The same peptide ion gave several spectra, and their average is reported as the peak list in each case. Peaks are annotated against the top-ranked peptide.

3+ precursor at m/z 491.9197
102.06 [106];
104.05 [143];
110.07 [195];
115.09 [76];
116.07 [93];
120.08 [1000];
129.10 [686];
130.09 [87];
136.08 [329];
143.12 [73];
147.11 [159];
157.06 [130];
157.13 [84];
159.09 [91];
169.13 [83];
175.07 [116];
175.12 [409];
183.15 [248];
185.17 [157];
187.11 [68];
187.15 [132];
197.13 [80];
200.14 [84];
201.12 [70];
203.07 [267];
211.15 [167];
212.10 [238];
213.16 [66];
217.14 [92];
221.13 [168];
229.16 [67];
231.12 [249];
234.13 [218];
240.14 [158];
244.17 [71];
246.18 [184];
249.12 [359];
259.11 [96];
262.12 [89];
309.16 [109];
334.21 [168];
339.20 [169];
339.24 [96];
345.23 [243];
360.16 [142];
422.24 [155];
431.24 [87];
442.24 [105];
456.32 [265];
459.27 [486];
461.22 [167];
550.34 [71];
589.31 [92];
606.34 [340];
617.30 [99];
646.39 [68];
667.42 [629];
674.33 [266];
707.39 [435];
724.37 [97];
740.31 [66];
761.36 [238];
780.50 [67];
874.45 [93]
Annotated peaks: y1 175.12; y3 431.24; y5 617.30; y5++ 309.16; y6 674.33; y7 761.36; y8 874.45; b2 262.12; a2 234.13; internal-PIQ 339.20; immonium E 102.06; immonium F 120.08
Matches: {"NFPIQLSGGEQQR": 0.99}
Modifications: none
Explained intensity: 24%
Bonds covered: 7 of 12
Protein match: Cell division ATP-binding protein FtsE (ftsE, P0A9R7)
Protein's organism: Escherichia coli
Order not shown by the fragments: N1-F2, P3-Q5, G9-E10

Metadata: Organism of origin: Escherichia coli. The peptide ions were fragmented by HCD.